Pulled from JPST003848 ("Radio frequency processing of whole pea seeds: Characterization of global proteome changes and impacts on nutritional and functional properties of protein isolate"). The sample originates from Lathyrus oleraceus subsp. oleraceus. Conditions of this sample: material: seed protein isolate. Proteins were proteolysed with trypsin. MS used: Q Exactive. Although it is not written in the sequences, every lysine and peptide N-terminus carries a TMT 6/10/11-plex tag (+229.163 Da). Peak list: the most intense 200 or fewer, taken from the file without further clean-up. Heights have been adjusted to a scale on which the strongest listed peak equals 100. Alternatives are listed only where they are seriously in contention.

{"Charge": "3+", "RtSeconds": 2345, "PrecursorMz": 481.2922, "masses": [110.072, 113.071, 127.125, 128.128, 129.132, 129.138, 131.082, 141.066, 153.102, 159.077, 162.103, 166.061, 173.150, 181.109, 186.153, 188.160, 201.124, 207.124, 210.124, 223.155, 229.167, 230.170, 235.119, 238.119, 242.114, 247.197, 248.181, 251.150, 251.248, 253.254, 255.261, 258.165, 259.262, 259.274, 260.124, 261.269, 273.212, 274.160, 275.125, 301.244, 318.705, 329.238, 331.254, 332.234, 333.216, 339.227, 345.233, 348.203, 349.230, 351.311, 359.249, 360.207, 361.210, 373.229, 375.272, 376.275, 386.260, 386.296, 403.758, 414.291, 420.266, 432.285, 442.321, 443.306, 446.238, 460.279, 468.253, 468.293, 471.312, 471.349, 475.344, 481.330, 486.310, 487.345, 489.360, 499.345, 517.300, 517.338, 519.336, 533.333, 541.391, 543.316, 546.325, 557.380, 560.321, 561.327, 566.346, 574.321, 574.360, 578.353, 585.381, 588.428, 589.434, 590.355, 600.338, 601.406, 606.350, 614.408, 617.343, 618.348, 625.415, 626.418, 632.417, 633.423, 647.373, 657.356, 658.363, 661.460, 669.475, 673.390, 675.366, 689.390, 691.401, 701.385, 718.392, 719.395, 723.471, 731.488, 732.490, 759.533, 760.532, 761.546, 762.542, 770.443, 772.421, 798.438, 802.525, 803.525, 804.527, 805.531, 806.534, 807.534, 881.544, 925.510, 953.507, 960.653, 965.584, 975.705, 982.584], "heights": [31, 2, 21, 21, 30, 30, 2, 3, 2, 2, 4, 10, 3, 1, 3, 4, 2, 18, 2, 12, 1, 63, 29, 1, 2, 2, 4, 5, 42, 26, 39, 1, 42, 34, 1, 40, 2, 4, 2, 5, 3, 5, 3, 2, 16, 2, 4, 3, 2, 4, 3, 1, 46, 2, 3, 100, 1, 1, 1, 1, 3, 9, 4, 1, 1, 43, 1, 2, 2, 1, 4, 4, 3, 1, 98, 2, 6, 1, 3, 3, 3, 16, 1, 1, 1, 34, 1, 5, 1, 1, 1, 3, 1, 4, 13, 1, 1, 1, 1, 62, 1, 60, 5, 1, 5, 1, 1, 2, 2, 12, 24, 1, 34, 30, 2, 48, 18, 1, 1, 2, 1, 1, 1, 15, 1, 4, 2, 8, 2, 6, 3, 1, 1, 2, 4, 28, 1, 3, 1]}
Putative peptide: MVTGTPHIK, 0.99
Formula: C59[13C]8H114N14[15N]2O16S
Theoretical neutral mass: 1440.8529 Da
Precursor mass error: +1.3 ppm
Matched intensity: 65%
Bond coverage: 8 of 8
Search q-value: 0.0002
Residues the ladder does not order: none
Interpreted peaks: 376.28 y1, 489.36 y2, 626.42 y3, 723.47 y4, 881.54 y6, 982.58 y7, 361.21 b1, 460.28 b2, 561.33 b3, 618.35 b4, 719.40 b5, 953.51 b7, 359.25 y1-NH3, 471.35 y2-H2O, 403.76 y5-H2O++, 543.32 b3-H2O, 600.34 b4-H2O, 701.39 b5-H2O, 798.44 b6-H2O, 468.25 b7-H2O++, 333.22 a1, 432.29 a2, 533.33 a3, 590.36 a4, 691.40 a5, 925.51 a7, 131.08 int(TG-CO), 141.07 int(TG-H2O), 159.08 int(TG), 201.12 int(VT), 207.12 int(PH-CO), 223.16 int(HI-CO), 235.12 int(PH), 242.11 int(TGT-H2O), 251.15 int(HI), 260.12 int(TGT), 348.20 int(PHI), 110.07 imm H, 230.17 intact tag, 127.13 reporter ion, 128.13 reporter ion, 129.13 reporter ion, 129.14 reporter ion